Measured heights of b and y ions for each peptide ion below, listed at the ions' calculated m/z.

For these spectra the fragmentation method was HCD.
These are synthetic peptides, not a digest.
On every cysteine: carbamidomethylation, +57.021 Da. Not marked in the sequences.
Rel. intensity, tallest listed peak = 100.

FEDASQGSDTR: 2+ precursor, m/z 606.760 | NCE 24
175.119/5% y1
276.167/26% y2
277.118/56% b2
392.145/39% b3
463.182/15% b4
478.226/11% y4
533.226/7% y10 2+
535.247/52% y5
550.214/10% b5
663.306/26% y6
678.273/10% b6
750.338/56% y7
821.375/28% y8
936.402/100% y9
1065.444/7% y10

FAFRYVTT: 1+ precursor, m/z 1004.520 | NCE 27
522.282/81% b4
639.346/11% y5
685.346/29% b5
784.414/36% b6
857.452/23% y7
885.462/100% b7

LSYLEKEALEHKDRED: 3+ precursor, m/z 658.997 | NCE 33
134.045/21% y1
201.123/38% b2
364.187/22% b3
400.188/51% y6 2+
419.188/21% y3
464.710/6% y7 2+
534.215/19% y4
621.291/100% y10 2+
662.310/42% y5
685.339/50% y11 2+
749.860/77% y12 2+
799.369/27% y6
806.402/80% y13 2+
887.934/63% y14 2+
928.412/15% y7
931.450/53% y15 2+
1041.496/8% y8
1112.533/13% y9
1241.576/10% y10

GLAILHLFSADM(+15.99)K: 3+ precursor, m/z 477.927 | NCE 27
147.113/10% y1
171.113/32% b2
242.150/18% b3
294.148/21% y2
482.731/25% y8 2+
539.273/19% y9 2+
567.244/8% y5
595.816/20% y10 2+
631.334/100% y11 2+
714.313/15% y6
827.397/17% y7
964.456/9% y8

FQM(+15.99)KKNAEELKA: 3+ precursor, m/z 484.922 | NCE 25
218.150/19% y2
276.134/39% b2
276.136/39% b4 2+
331.234/24% y3
340.183/7% b5 2+
387.703/5% y7 2+
397.205/10% b6 2+
423.170/6% b3
432.723/11% b7 2+
451.751/6% y8 2+
460.277/9% y4
497.245/10% b8 2+
515.798/8% y9 2+
561.766/60% b9 2+
589.316/95% y10 2+
589.319/95% y5
618.308/100% b10 2+
653.345/24% y11 2+
660.356/14% y6
679.360/4% b5
682.356/25% b11 2+
774.399/8% y7

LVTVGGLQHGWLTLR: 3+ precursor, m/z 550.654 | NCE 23
175.119/1% y1
213.160/19% b2
314.207/5% b3
389.251/1% y3
413.276/1% b4
470.297/1% b5
502.335/1% y4
590.833/5% y10 2+
619.344/30% y11 2+
668.878/13% y12 2+
688.414/1% y5
719.402/100% y13 2+
745.436/2% y6
882.494/2% y7
1010.553/1% y8

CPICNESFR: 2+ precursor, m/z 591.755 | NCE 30
175.119/12% y1
258.091/10% b2
322.187/4% y2
371.175/44% b3
406.671/3% y6 2+
409.219/13% y3
463.213/2% y7 2+
511.740/39% y8 2+
531.205/2% b4
538.262/11% y4
652.305/31% y5
812.336/100% y6
925.420/48% y7
1022.472/20% y8